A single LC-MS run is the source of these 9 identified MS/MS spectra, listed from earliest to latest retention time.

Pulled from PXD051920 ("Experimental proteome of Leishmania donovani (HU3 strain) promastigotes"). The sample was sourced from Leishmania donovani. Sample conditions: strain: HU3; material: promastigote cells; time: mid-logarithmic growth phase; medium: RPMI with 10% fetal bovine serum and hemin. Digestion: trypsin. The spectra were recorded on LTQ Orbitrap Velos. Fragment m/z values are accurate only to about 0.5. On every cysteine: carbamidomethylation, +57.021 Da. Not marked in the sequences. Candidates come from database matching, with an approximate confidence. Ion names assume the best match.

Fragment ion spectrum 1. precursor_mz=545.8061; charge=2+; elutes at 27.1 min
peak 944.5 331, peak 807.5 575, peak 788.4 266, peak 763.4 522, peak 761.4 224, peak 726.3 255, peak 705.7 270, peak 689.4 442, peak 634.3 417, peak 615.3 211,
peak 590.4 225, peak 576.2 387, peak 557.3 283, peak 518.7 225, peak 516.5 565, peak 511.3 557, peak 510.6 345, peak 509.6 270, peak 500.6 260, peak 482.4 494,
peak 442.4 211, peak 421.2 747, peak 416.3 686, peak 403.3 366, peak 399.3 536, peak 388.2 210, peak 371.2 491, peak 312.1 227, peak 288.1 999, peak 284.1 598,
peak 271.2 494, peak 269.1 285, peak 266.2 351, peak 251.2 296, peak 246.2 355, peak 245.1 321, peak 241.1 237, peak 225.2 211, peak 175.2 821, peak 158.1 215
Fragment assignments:
m/z 421.2: y3
m/z 284.1: y2
m/z 807.5: b7
m/z 403.3: y3-H2O
m/z 266.2: y2-H2O
m/z 944.5: b8
m/z 557.3: b5
m/z 312.1: b3-H2O
m/z 761.4: y6
Top candidate: LSEQVLHHK (prob. 0.90)
Modified residues: none; Neutral mass: 1089.598 Da

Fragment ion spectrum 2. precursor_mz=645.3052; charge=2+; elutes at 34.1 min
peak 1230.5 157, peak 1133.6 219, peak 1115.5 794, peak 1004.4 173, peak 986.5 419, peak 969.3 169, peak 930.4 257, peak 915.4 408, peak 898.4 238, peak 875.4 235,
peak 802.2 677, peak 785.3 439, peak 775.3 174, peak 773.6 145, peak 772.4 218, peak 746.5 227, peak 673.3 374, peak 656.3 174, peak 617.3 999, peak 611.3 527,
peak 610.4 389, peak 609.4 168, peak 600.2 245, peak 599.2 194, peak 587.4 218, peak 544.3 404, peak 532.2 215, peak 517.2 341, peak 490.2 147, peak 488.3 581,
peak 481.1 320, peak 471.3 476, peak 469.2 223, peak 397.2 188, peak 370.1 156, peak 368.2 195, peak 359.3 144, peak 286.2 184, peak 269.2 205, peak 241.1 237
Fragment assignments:
m/z 617.3: y5
m/z 1115.5: b9
m/z 488.3: y4
m/z 471.3: y4-NH3
m/z 785.3: b6-NH3
m/z 986.5: b8
m/z 915.4: b7
m/z 544.3: b4
m/z 673.3: b5
m/z 898.4: b7-NH3
m/z 875.4: y7
m/z 746.5: y6
m/z 1133.6: y9
m/z 269.2: b2-NH3
m/z 599.2: y5-H2O
m/z 397.2: b3-H2O
m/z 286.2: b2
m/z 656.3: b5-NH3
m/z 1004.4: y8
Top candidate: REEEEELAER (prob. 0.99)
Modified residues: none; Neutral mass: 1288.596 Da

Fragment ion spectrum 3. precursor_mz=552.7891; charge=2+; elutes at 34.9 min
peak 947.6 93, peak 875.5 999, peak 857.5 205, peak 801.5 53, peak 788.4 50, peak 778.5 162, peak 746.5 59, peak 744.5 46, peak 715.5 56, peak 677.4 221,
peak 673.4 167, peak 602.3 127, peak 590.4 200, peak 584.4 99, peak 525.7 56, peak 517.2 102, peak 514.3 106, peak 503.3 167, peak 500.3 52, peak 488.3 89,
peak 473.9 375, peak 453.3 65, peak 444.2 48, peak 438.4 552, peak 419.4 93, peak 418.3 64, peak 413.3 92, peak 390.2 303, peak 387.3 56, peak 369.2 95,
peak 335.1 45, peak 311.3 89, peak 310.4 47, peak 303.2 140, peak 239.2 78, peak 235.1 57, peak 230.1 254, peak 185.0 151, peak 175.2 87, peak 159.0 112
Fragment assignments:
m/z 875.5: y8
m/z 438.4: y8^2
m/z 473.9: y9^2
m/z 390.2: y3
m/z 230.1: b3
m/z 677.4: y6
m/z 857.5: y8-H2O
m/z 590.4: y5
m/z 503.3: y4
m/z 778.5: y7
m/z 303.2: y2
m/z 602.3: b7
m/z 159.0: b2
m/z 584.4: b7-H2O
m/z 175.2: y1
m/z 715.5: b8
m/z 500.3: y10-H2O^2
Top candidate: SAAPTSSLSQR (prob. 0.99)
Modified residues: none; Neutral mass: 1103.564 Da

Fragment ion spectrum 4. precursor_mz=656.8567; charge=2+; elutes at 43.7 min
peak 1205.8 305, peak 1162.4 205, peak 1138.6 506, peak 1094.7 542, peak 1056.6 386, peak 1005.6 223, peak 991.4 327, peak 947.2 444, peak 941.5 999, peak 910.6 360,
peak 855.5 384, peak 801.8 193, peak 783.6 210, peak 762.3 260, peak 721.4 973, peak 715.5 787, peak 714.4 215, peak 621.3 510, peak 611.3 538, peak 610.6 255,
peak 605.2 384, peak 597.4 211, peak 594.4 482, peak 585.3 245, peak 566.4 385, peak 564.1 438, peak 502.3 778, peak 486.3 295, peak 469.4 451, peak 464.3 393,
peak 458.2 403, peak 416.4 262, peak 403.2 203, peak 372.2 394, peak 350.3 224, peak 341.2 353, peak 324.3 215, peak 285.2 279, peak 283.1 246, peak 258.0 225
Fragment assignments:
m/z 941.5: y8
m/z 715.5: y6
m/z 502.3: y4
m/z 1138.6: b10
m/z 469.4: b4
m/z 372.2: b3
m/z 910.6: b8
m/z 258.0: b2
m/z 597.4: y10-H2O^2
m/z 403.2: y3
Top candidate: TRNPENVVVER (prob. 0.99)
Modified residues: none; Neutral mass: 1311.699 Da

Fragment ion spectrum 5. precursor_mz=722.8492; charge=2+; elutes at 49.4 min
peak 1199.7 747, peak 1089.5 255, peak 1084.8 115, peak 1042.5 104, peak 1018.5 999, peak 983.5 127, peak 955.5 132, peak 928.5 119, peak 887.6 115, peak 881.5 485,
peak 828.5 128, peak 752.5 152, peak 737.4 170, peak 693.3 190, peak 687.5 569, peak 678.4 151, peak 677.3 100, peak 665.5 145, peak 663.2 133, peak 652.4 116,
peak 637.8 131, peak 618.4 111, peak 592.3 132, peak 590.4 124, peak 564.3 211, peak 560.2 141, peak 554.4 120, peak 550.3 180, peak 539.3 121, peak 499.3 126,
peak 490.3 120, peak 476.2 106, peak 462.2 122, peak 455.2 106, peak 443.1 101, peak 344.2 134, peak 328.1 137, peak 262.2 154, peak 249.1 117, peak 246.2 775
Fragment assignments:
m/z 1018.5: y8
m/z 246.2: y2
m/z 1199.7: b11
m/z 687.5: y12^2
m/z 881.5: y7
m/z 1089.5: y9
m/z 564.3: b6
m/z 693.3: b7
m/z 752.5: y6
m/z 344.2: y3-NH3
m/z 955.5: b9
m/z 637.8: y11^2
m/z 490.3: y4
Top candidate: AVNAAHEYVEDAR (prob. 0.99)
Modified residues: none; Neutral mass: 1443.684 Da

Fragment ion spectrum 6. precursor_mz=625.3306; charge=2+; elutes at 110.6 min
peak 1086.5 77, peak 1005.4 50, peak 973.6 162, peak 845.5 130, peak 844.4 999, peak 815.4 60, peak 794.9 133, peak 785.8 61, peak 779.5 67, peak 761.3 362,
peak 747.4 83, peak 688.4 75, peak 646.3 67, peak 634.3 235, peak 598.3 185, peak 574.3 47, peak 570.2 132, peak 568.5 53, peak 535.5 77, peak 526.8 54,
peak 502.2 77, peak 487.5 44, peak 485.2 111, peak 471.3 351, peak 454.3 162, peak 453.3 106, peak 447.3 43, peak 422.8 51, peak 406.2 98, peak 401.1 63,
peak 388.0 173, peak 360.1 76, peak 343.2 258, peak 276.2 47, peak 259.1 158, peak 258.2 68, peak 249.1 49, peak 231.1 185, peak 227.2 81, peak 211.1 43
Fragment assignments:
m/z 844.4: y7
m/z 761.3: b6-H2O
m/z 471.3: y4
m/z 343.2: y3
m/z 634.3: y5
m/z 598.3: b5-H2O
m/z 388.0: b3-H2O
m/z 973.6: y8
m/z 454.3: y4-NH3
m/z 259.1: b2-H2O
m/z 845.5: y7 M+1
m/z 485.2: b4-H2O
m/z 453.3: y4-H2O
m/z 406.2: b3
m/z 747.4: y6
m/z 1086.5: b9-NH3
m/z 779.5: b6
m/z 422.8: y7^2
m/z 249.1: a2
m/z 487.5: y8^2
Top candidate: EFEPLYQPVK (prob. 0.99)
Modified residues: none; Neutral mass: 1248.647 Da

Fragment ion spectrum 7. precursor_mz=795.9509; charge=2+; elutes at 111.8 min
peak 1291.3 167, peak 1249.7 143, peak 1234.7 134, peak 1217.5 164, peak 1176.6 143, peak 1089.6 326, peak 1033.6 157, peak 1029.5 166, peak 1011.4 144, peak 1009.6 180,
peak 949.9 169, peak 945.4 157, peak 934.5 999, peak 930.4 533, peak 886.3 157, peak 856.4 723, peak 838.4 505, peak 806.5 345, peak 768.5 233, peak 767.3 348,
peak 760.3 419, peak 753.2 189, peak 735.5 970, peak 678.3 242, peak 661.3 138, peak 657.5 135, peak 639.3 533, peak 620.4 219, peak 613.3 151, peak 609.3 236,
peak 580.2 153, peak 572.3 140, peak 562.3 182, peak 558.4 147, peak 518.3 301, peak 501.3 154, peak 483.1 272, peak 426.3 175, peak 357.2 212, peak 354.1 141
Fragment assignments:
m/z 934.5: y10
m/z 735.5: y7
m/z 856.4: b11
m/z 639.3: b8-H2O
m/z 838.4: b11-H2O
m/z 767.3: b10-H2O or y17^2
m/z 806.5: y8
m/z 483.1: b6-H2O
m/z 620.4: y6-H2O
m/z 357.2: y3
m/z 1033.6: y11
m/z 501.3: b6
m/z 558.4: b7
m/z 1234.7: b15
Top candidate: GEAATAGVGAAPPALPLK (prob. 0.90)
Modified residues: none; Neutral mass: 1589.887 Da

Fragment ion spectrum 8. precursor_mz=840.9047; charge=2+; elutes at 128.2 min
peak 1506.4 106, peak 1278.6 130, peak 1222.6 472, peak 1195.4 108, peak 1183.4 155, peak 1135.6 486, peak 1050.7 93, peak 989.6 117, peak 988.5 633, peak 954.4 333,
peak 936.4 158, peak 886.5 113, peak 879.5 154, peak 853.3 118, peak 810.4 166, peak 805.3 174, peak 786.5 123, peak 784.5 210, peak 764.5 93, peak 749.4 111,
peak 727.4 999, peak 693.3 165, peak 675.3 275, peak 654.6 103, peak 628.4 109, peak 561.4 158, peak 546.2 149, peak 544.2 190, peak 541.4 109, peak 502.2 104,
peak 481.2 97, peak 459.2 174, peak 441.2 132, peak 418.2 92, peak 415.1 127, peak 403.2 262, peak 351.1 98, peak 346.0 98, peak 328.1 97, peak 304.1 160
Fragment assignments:
m/z 727.4: y6
m/z 988.5: y8
m/z 1135.6: y9
m/z 1222.6: y10
m/z 954.4: b8
m/z 675.3: b6-H2O
m/z 403.2: y3
m/z 459.2: b4
m/z 810.4: y7-H2O
m/z 693.3: b6
m/z 304.1: y2
m/z 936.4: b8-H2O
m/z 546.2: b5
m/z 441.2: b4-H2O
m/z 1278.6: b11
m/z 853.3: b7
m/z 989.6: y8 M+1
m/z 502.2: y4
m/z 346.0: b3
m/z 328.1: b3-H2O
Top candidate: DTELSFCTPQVVER (prob. 0.99)
Modified residues: only the fixed ones; Neutral mass: 1679.795 Da

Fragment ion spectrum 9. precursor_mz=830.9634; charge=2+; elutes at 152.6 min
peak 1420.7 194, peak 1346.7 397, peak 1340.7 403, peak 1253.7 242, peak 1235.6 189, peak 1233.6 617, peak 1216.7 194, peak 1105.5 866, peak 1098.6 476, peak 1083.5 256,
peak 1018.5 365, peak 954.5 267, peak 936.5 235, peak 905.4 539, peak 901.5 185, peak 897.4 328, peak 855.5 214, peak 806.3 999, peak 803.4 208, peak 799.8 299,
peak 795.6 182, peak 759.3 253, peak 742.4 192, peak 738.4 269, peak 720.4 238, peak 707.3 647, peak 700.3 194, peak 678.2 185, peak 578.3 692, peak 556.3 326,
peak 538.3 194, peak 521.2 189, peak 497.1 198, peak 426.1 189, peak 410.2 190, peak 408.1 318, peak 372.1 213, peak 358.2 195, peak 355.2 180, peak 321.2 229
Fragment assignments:
m/z 806.3: y8
m/z 1105.5: y11
m/z 578.3: y6
m/z 707.3: y7
m/z 1233.6: y12
m/z 905.4: y9
m/z 1340.7: b14
m/z 1346.7: y13
m/z 1018.5: y10
m/z 556.3: b6
m/z 408.1: y4
m/z 738.4: b8-H2O
m/z 954.5: b10
m/z 1083.5: b11
m/z 1253.7: b13
m/z 936.5: b10-H2O
m/z 321.2: y3
m/z 855.5: b9
m/z 1216.7: y12-NH3
m/z 700.3: y14-H2O^2
m/z 538.3: b6-H2O
m/z 410.2: b5-H2O
m/z 1235.6: b13-H2O
m/z 521.2: y5
Top candidate: TAAALQSLVVEGISSSK (prob. 0.99)
Modified residues: none; Neutral mass: 1659.912 Da